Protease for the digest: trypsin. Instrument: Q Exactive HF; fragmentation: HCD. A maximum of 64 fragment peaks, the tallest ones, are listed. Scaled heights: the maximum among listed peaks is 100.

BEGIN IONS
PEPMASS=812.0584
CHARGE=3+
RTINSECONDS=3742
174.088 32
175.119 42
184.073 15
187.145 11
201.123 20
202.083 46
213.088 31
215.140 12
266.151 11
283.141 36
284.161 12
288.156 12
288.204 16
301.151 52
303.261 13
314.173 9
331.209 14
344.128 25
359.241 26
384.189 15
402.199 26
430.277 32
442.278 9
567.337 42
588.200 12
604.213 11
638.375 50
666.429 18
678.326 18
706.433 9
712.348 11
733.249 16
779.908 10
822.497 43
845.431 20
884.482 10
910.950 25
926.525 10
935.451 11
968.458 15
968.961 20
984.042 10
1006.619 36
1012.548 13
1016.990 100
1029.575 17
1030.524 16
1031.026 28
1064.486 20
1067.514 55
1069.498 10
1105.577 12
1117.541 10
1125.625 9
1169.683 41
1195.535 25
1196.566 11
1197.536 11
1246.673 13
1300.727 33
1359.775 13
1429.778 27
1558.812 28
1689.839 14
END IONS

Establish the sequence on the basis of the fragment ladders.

Precursor (3+) at m/z 812.0584: neutral mass 2433.153 Da.

We read the y series from the C-terminus, starting from water plus a proton (19.018):
y1 175.119: +156.101 = R
y2 288.204: +113.085 = L/I
y3 359.241: +71.037 = A
y4 430.277: +71.036 = A
y5 567.337: +137.060 = H
y6 638.375: +71.038 = A
y 822.497: +184.122 = perhaps A + L/I (order unknown)
y 1006.619: +184.122 = perhaps A + L/I (order unknown)
y 1169.683: +163.064 = Y
y 1300.727: +131.044 = M
y 1429.778: +129.051 = E
y 1558.812: +129.034 = E
y 1689.839: +131.027 = M
The gap from the last y ion to the whole peptide (MH+) is 744.32, which corresponds to an unresolved gap

Reading the b ions from the N-terminus, with a proton (1.007) as the start:
b2 202.083: +201.076 = perhaps N + S (order unknown)
b3 301.151: +99.068 = V
b4 402.199: +101.048 = T

The complement of y 1689.839 lies 343.13 from b 402.199: an unresolved gap

So far the sequence reads [201.076 Da]VT[343.13 Da]MEEMY[184.122 Da][184.122 Da]AHAALR, with masses in place of the unread parts. Leu and Ile weigh the same, so both are written L.

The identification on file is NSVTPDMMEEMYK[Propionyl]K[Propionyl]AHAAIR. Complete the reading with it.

201.076: NS, 201.075 by calculation
343.13: PDM, 343.120 by calculation
184.122: K[Propionyl], 184.121 by calculation
184.122: K[Propionyl], 184.121 by calculation
Whole peptide: calculated 2433.149 Da, measured 2433.153.

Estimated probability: 0.90
Fragment ions:
ion	m/z
y16++	1016.990
y17++	1067.514
b3+	301.151
y6+	638.375
b2+	202.083
y7+	822.497
y5+	567.337
y1+	175.119
y9+	1169.683
y8+	1006.619
b3-H2O+	283.141
y10+	1300.727
a2+	174.088
y4+	430.277
PD internal	213.088
y12+	1558.812
y11+	1429.778
y3+	359.241
b4+	402.199
y14++	910.950
PDM internal	344.128
y13++	845.431
y15++ isotope	968.961
VT internal	201.123
y2+	288.204
b4-H2O+	384.189
b2-H2O+	184.073
y15++	968.458
y13+	1689.839
SVT internal	288.156
PDMME internal	604.213
y12++	779.908